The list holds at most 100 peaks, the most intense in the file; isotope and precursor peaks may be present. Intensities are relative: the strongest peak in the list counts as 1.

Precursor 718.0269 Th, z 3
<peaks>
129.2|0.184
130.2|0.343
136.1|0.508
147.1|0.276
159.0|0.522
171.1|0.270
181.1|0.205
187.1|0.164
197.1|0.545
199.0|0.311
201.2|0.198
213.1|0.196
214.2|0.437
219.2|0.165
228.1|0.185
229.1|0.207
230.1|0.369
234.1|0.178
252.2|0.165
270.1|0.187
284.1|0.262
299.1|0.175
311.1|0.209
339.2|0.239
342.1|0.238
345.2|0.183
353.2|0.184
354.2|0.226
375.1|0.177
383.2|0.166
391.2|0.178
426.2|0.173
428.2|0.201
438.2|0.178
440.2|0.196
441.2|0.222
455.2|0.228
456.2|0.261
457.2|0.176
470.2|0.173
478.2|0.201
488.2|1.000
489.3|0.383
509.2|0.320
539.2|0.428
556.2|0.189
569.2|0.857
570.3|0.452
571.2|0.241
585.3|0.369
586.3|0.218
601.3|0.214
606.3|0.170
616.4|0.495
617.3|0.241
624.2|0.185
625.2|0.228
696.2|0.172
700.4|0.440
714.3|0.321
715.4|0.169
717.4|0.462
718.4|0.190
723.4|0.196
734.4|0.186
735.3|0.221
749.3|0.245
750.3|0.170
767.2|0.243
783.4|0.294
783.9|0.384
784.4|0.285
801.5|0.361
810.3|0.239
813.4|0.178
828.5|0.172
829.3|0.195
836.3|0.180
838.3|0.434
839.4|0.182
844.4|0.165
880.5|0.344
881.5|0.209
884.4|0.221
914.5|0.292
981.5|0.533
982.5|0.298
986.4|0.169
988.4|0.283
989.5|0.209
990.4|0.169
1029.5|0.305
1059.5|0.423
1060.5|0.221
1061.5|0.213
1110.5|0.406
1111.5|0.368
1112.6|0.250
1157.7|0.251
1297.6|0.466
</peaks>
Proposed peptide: QLETDPTAWETYTKPMLK
Confidence: 0.99
Modified residues: none
Error: +1.4 ppm
Backbone bonds with an ion: 9 of 17
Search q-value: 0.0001
Source protein: Uncharacterized protein (Tery_3870, Q10XW5)
Protein positions: 37-54
Taxon: Trichodesmium erythraeum
Stretches of unproven order: Q1-D5, T7-W9, Y12-T13, M16-L17
Ions assigned: 147.1 -> y1+ | 391.2 -> y3+ | 488.2 -> y4+ | 616.4 -> y5+ | 880.5 -> y7+ | 981.5 -> y8+ | 1110.5 -> y9+ | 735.3 -> y12++ | 783.9 -> y13++ | 470.2 -> y4-H2O+ | 354.2 -> b3-NH3+ | 455.2 -> b4-NH3+ | 569.2 -> b5-H2O+ | 838.3 -> b8-H2O+ | 214.2 -> a2+ | 136.1 -> immonium Y | 159.0 -> immonium W | 489.3 -> y4+ isotope | 617.3 -> y5+ isotope | 982.5 -> y8+ isotope

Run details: The origin of the sample is Trichodesmium erythraeum IMS101. The sample: strain: IMS101. Proteolytic enzyme: trypsin. Recorded on Orbitrap Fusion. Expect fragment mass errors of up to 0.5 m/z.